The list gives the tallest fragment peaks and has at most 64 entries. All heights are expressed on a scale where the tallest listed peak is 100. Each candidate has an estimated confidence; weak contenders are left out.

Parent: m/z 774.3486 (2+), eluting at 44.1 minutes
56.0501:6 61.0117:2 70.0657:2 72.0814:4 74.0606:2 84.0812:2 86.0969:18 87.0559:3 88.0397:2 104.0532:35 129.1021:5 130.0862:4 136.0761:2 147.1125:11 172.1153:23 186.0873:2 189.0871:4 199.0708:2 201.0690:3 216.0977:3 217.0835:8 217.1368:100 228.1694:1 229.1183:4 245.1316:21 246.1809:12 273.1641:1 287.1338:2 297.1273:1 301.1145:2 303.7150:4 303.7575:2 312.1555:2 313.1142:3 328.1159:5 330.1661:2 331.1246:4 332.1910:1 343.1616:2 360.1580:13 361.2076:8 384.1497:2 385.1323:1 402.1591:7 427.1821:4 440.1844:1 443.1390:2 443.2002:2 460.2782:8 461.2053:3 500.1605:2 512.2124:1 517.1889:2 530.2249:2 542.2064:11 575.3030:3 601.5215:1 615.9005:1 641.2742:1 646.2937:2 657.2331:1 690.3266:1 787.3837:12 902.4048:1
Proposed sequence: MIDTNADPDDVDVK, probability 0.99
Modified residues: none
Error: +0.4 ppm
Bond coverage: 11 of 13
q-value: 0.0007
From protein: Small ribosomal subunit protein uS2 (rpsB, A0A3F3H1K1)
Neutral mass: 1546.683 Da
Interpreted peaks:
56.0501 6 unassigned
61.0117 2 unassigned
70.0657 2 Imm-P
72.0814 4 Imm-V
74.0606 2 Imm-T
84.0812 2 Imm-K-NH3
86.0969 18 Imm-L/I
87.0559 3 Imm-N
88.0397 2 Imm-D
104.0532 35 Imm-M
129.1021 5 y1-H2O
130.0862 4 y1-NH3
136.0761 2 unassigned
147.1125 11 y1
172.1153 23 unassigned
186.0873 2 internal-NA
189.0871 4 internal-DT-CO
199.0708 2 internal-DT-H2O
201.0690 3 unassigned
216.0977 3 internal-TN
217.0835 8 internal-DT
217.1368 100 a2
228.1694 1 y2-H2O
229.1183 4 internal-ID
245.1316 21 b2
246.1809 12 y2
273.1641 1 unassigned
287.1338 2 internal-TNA
297.1273 1 unassigned
301.1145 2 internal-NAD
303.7150 4 unassigned
303.7575 2 unassigned
312.1555 2 internal-IDT-H2O
313.1142 3 internal-DTN-H2O
328.1159 5 internal-DPD
330.1661 2 internal-IDT
331.1246 4 internal-DTN
332.1910 1 unassigned
343.1616 2 unassigned
360.1580 13 b3
361.2076 8 y3
384.1497 2 unassigned
385.1323 1 unassigned
402.1591 7 internal-DTNA
427.1821 4 internal-PDDV
440.1844 1 unassigned
443.1390 2 internal-DPDD
443.2002 2 b4-H2O
460.2782 8 y4
461.2053 3 b4
500.1605 2 unassigned
512.2124 1 unassigned
517.1889 2 unassigned
530.2249 2 unassigned
542.2064 11 internal-PDDVD
575.3030 3 y5
601.5215 1 unassigned
615.9005 1 unassigned
641.2742 1 internal-PDDVDV
646.2937 2 unassigned
657.2331 1 unassigned
690.3266 1 y6
787.3837 12 y7
902.4048 1 y8

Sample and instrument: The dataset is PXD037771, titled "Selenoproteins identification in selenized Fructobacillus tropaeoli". Species of origin: Fructobacillus tropaeoli. Conditions of this sample: strain: CRL 2034; material: cell-free extract; medium: MRSf; time: 24 h growth; extract: size-exclusion chromatography selenium peak fraction, trypsin digest. Cleaved with trypsin. Peptides were fragmented with HCD and the spectra were recorded on Q Exactive HF.